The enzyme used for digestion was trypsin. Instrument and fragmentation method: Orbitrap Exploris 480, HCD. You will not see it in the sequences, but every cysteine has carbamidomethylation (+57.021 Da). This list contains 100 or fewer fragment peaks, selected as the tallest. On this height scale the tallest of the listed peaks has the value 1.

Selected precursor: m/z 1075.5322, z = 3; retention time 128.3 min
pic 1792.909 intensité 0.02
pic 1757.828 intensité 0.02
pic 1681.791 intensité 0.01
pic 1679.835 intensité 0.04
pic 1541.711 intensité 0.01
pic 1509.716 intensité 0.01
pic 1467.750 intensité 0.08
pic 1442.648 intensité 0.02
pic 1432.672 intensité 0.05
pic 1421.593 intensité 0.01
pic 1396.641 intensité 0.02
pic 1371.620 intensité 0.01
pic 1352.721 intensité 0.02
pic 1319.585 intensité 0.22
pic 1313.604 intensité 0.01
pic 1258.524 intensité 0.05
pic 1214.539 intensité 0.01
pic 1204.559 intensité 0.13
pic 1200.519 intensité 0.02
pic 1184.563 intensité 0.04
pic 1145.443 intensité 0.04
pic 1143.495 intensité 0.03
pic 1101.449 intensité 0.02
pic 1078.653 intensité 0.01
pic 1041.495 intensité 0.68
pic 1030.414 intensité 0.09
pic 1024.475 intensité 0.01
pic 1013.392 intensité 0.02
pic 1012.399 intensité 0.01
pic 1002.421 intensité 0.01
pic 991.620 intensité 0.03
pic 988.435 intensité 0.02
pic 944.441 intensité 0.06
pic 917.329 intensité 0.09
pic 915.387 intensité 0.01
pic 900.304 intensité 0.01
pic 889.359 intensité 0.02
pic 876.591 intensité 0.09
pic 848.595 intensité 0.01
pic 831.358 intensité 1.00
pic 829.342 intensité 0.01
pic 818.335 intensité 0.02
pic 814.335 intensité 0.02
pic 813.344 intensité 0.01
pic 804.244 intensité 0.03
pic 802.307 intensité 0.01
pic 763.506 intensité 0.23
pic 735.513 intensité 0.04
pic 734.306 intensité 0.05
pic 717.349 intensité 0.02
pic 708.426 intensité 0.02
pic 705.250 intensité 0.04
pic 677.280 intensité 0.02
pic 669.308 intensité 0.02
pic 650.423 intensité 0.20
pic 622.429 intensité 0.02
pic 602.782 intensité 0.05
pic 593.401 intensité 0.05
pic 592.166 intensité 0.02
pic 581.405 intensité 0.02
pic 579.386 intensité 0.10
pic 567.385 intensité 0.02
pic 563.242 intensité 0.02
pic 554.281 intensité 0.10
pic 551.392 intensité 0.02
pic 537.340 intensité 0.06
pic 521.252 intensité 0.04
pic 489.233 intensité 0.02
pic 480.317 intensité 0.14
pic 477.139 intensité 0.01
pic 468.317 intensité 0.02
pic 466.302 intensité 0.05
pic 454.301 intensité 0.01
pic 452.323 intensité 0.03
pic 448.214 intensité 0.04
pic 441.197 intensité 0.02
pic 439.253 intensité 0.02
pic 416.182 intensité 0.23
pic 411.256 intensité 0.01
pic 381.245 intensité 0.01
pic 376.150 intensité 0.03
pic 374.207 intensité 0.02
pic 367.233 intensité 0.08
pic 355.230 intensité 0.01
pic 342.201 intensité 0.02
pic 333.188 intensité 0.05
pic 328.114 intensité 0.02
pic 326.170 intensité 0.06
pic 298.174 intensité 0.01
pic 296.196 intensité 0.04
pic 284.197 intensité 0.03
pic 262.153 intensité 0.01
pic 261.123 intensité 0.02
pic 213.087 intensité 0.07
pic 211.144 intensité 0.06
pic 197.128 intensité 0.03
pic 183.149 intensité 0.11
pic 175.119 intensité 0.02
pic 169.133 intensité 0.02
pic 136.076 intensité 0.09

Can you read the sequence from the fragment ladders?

For precursor m/z 1075.5322 and charge 3+: neutral mass 3223.575 Da.

y ladder as read from the C-terminus, with water plus a proton (19.018) as the base:
y1 175.119: +156.101 = R
y2 262.153: +87.034 = S
y3 333.188: +71.035 = A
y4 448.214: +115.026 = D
y5 563.242: +115.028 = D
y6 677.280: +114.038 = N
y7 734.306: +57.026 = G
y8 831.358: +97.052 = P
y9 944.441: +113.083 = L/I
y10 1041.495: +97.054 = P
y11 1204.559: +163.064 = Y
y12 1319.585: +115.026 = D
y13 1432.672: +113.087 = L/I
y ion 1757.828: +325.156 = an unresolved gap
Delta mass, final y ion to intact peptide (MH+): 1466.75 = an unresolved gap

Take a proton (1.007) as the start and read the b series from the N-terminus:
b ion 284.197: +283.190 = an unresolved gap
b ion 381.245: +97.048 = P
b ion 480.317: +99.072 = V
b ion 579.386: +99.069 = V
b ion 650.423: +71.037 = A
b ion 763.506: +113.083 = L/I
b ion 876.591: +113.085 = L/I
b ion 991.620: +115.029 = D
b ion 1078.653: +87.033 = S
b ion 1352.721: +274.068 = a gap that may be C(+57.02) + N (this step gives no order)
b ion 1467.750: +115.029 = D
b ion 1679.835: +212.085 = a gap that may be D + P (this step gives no order)
b ion 1792.909: +113.074 = L/I

From these steps alone: [gap 283.190]PVVALLDS[gap 274.068]D[gap 212.085]LLDYPLPGNDDASR. Leu and Ile weigh the same, so both are written L.

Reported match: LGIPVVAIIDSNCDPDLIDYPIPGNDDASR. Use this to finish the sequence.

283.190 = LGI (calculated 283.190)
274.068 = NC(cam) (calculated 274.074)
212.085 = PD (calculated 212.080)
Whole peptide: calculated 3223.571 Da, measured 3223.575.

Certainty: almost certain, 99%
Fragment matches: y1 175.119 | y2 262.153 | y3 333.188 | y4 448.214 | y5 563.242 | y6 677.280 | y7 734.306 | y8 831.358 | y8++ 416.182 | y9 944.441 | y10 1041.495 | y10++ 521.252 | y11 1204.559 | y11++ 602.782 | y12 1319.585 | y13 1432.672 | y16 1757.828 | b3 284.197 | b4 381.245 | b5 480.317 | b6 579.386 | b7 650.423 | b8 763.506 | b9 876.591 | b10 991.620 | b11 1078.653 | b13 1352.721 | b14 1467.750 | b16 1679.835 | b17 1792.909 | y8-H2O 813.344 | y8-NH3 814.335 | y10-NH3 1024.475 | a5 452.323 | a6 551.392 | a7 622.429 | a8 735.513 | a9 848.595 | PV-CO internal 169.133 | IP-CO internal 183.149 | PV internal 197.128 | IP internal 211.144 | DP internal 213.087 | YP internal 261.123 | PVV internal 296.196 | PDL internal 326.170 | DPD internal 328.114 | IID internal 342.201 | GIPV internal 367.233 | YPI internal 374.207 | DYP internal 376.150 | PDLI internal 439.253 | DPDL internal 441.197 | DSNC internal 477.139 | IDYP internal 489.233 | PDLID internal 554.281 | PVVAII internal 593.401 | PDLIDY internal 717.349 | Y immonium 136.076